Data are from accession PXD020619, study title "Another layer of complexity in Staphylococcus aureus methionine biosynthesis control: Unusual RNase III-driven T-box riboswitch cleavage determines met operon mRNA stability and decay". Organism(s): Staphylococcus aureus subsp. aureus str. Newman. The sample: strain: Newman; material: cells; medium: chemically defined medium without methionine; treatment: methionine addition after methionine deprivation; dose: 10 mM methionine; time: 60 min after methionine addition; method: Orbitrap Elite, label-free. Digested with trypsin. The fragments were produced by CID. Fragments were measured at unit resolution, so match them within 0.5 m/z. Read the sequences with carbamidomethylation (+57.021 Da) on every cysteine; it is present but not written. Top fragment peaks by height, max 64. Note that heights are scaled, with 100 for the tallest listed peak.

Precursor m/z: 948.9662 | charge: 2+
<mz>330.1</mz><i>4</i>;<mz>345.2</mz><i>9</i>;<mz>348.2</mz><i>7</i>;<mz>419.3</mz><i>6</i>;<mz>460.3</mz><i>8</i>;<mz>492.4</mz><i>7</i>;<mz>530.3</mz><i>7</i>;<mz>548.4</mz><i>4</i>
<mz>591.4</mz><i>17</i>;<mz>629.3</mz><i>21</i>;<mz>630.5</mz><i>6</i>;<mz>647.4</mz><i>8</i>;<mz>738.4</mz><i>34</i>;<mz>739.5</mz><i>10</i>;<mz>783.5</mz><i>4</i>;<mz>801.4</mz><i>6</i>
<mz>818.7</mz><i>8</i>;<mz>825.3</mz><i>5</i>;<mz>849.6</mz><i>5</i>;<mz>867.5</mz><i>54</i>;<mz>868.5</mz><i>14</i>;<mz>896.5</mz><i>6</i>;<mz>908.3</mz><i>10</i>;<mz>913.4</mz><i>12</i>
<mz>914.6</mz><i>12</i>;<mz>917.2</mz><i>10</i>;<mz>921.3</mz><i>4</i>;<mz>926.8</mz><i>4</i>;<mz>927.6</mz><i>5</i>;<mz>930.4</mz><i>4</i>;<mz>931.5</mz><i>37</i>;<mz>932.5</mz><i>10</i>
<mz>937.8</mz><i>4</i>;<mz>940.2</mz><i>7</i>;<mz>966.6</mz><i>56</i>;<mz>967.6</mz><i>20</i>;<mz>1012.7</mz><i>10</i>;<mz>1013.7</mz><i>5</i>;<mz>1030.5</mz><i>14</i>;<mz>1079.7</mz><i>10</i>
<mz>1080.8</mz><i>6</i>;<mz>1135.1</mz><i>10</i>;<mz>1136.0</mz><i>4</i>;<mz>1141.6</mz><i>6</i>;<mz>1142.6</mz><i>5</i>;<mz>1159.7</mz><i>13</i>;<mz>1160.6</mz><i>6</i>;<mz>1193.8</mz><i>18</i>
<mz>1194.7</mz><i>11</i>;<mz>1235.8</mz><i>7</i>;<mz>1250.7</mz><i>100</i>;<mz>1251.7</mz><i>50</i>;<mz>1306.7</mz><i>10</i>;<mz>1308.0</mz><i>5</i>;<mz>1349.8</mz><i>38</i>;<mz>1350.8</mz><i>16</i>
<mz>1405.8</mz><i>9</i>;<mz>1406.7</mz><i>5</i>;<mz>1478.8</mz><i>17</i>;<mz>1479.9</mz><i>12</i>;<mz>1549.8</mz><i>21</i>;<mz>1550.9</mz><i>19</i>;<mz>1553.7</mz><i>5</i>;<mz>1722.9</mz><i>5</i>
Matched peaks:
345.2: y3 +GLR
460.3: y4 +D
591.4: y5 +M
738.4: y6 +F
867.5: y7 +E
966.6: y8 +V
1079.7: y9 +I
1193.8: y10 +N
1250.7: y11 +G
1349.8: y12 +V
1478.8: y13 +E
1549.8: y14 +A
348.2: b3 +M(ox)TV
419.3: b4 +A
548.4: b5 +E
647.4: b6 +V
931.5: b9 +GNI
1030.5: b10 +V
1159.7: b11 +E
1306.7: b12 +F
1722.9: b16
849.6: y7-H2O
330.1: b3-H2O
530.3: b5-H2O
629.3: b6-H2O
801.4: b8-NH3
913.4: b9-H2O
1012.7: b10-H2O
1141.6: b11-H2O
940.2: prec-H2O²⁺
630.5: b6-H2O isotope
739.5: y6 isotope
868.5: y7 isotope
932.5: b9 isotope
967.6: y8 isotope
1080.8: y9 isotope
1160.6: b11 isotope
1194.7: y10 isotope
1251.7: y11 isotope
1350.8: y12 isotope
1479.9: y13 isotope
1550.9: y14 isotope
Assignment: M(ox)TVAEVGNIVEFMDGLR
Confidence: very high
Monoisotopic mass: 1895.9121 Da | Mass error: +3.0 ppm | Share of listed intensity explained: 84% | Bond coverage: 13 of 16 | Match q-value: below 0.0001 | Protein: Uncharacterized protein (NWMN_0898, A0A0H3K791) | Taxon: Staphylococcus aureus | Order not fixed by the main ion series: M1-V3, G15-L16